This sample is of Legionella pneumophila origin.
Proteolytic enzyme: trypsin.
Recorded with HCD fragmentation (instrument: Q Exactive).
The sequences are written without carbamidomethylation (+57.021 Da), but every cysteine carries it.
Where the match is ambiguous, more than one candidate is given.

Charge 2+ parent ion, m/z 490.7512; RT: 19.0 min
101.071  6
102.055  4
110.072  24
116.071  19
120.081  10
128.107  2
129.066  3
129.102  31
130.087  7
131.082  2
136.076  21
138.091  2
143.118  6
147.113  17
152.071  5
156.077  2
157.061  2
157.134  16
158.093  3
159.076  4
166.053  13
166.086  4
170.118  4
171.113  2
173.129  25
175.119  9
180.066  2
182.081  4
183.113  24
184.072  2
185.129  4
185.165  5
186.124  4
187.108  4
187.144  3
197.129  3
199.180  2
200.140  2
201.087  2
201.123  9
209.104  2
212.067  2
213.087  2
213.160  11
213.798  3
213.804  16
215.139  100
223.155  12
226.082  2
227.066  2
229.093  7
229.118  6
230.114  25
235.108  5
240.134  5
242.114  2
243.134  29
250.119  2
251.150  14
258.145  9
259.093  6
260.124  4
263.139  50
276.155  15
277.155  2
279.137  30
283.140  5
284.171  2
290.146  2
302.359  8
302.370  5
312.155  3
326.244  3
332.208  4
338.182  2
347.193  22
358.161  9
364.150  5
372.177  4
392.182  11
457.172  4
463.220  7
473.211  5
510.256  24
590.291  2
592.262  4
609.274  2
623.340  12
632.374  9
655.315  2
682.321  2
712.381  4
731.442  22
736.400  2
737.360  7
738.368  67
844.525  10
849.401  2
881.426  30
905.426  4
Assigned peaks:
* 102.055 = immonium E
* 129.102 = y1-H2O
* 130.087 = y1-NH3
* 136.076 = immonium Y
* 147.113 = y1
* 215.139 = a2
* 243.134 = b2
* 258.145 = y2-H2O
* 276.155 = y2
* 347.193 = y3
* 358.161 = b3
* 364.150 = int(YAE)
* 372.177 = int(E(me)DI)
* 392.182 = int(DIY)
* 463.220 = int(DIYA)
* 510.256 = y4
* 623.340 = y5
* 738.368 = y6
* 881.426 = y7
Potential peptides:
1. VE(me)DIYAEK: 90%
Formula: C44H69N9O16 | Monoisotopic mass: 979.4862 Da | Bonds covered: 7 of 7 | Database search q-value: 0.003 | Precursor neutral mass: 979.488 Da